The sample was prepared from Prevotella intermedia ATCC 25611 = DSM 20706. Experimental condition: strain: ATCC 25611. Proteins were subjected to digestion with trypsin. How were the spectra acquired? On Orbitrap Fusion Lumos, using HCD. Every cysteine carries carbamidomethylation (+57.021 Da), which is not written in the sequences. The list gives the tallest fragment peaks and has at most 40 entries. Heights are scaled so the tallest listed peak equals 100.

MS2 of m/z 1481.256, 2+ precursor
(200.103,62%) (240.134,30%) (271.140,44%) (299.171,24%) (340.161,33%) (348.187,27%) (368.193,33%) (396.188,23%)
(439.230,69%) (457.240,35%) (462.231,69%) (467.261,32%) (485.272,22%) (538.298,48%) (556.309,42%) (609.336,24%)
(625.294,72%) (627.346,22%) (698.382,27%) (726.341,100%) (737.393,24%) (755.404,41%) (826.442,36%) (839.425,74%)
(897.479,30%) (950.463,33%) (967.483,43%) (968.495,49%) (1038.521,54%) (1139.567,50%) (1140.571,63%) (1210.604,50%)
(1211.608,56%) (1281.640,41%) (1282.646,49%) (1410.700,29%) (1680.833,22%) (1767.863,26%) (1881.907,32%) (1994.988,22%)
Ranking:
  AQASVVQAAAALNSAQAQAATAQLTYNNSK: 0.95
Modified residues: none
Bond coverage: 17 of 29
Observed mass: 2960.497 Da
Order not shown by the fragments: A1-Q2, S4-V5, Q7-A8, A11-Q18, N28-K30
Fragment assignments:
* 200.103 = b2
* 271.140 = b3
* 299.171 = internal VQA
* 340.161 = b4-H2O
* 348.187 = y3
* 439.230 = b5-H2O
* 457.240 = b5
* 462.231 = y4
* 538.298 = b6-H2O
* 556.309 = b6
* 625.294 = y5
* 726.341 = y6
* 737.393 = b8-H2O
* 755.404 = b8
* 826.442 = b9
* 839.425 = y7
* 897.479 = b10
* 950.463 = y8-NH3
* 967.483 = y8
* 1038.521 = y9
* 1139.567 = y10
* 1140.571 = y10 isotope
* 1210.604 = y11
* 1211.608 = y11 isotope
* 1281.640 = y12
* 1282.646 = y12 isotope